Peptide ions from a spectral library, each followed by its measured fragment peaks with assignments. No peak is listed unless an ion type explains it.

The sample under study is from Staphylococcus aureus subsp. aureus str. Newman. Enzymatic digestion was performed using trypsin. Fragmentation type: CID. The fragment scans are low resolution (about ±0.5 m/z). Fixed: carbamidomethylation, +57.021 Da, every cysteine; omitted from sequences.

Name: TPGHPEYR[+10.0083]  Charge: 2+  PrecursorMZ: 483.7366
mz 238.2 intens 4 = b3-H2O+
mz 348.2 intens 29 = y2+
mz 356.2 intens 32 = y5++
mz 365.2 intens 6 = a4+
mz 375.2 intens 8 = b4-H2O+
mz 384.7 intens 32 = y6++
mz 393.2 intens 25 = b4+
mz 394.2 intens 2 = b4+ isotope
mz 433.3 intens 45 = y7++
mz 472.2 intens 2 = b5-H2O+
mz 474.6 intens 43 = precursor-H2O++
mz 574.4 intens 100 = y4+
mz 575.3 intens 8 = y4+ isotope
mz 601.3 intens 2 = b6-H2O+
mz 619.4 intens 19 = b6+
mz 620.3 intens 2 = b6+ isotope
mz 711.4 intens 12 = y5+
mz 768.5 intens 21 = y6+
mz 769.5 intens 2 = y6+ isotope
Estimated probability: 99%

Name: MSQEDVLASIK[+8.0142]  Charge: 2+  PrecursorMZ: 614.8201
mz 268.1 intens 6 = y2+
mz 329.2 intens 8 = b3-H2O+
mz 347.2 intens 5 = b3+
mz 355.2 intens 35 = y3+
mz 426.3 intens 41 = y4+
mz 427.2 intens 7 = y4+ isotope
mz 458.1 intens 6 = b4-H2O+
mz 476.2 intens 19 = b4+
mz 505.8 intens 65 = y9++
mz 539.4 intens 51 = y5+
mz 549.2 intens 49 = y10++
mz 591.2 intens 23 = b5+
mz 605.7 intens 87 = precursor-H2O++
mz 638.5 intens 24 = y6+
mz 639.4 intens 6 = y6+ isotope
mz 672.4 intens 12 = b6-H2O+
mz 690.4 intens 16 = b6+
mz 753.5 intens 77 = y7+
mz 803.5 intens 19 = b7+
mz 864.6 intens 5 = y8-H2O+
mz 874.4 intens 22 = b8+
mz 882.5 intens 100 = y8+
mz 943.5 intens 8 = b9-H2O+
mz 961.5 intens 7 = b9+
mz 1010.7 intens 47 = y9+
mz 1056.6 intens 11 = b10-H2O+
mz 1079.7 intens 9 = y10-H2O+
mz 1097.7 intens 58 = y10+
Estimated probability: 99%

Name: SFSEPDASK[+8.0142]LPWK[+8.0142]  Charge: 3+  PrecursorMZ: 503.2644
mz 207.1 intens 8 = a2+
mz 235.1 intens 6 = b2+
mz 529.3 intens 12 = y9++
mz 593.8 intens 2 = y10++
mz 628.3 intens 11 = y11-H2O++
mz 637.3 intens 100 = y11++
Estimated probability: 99%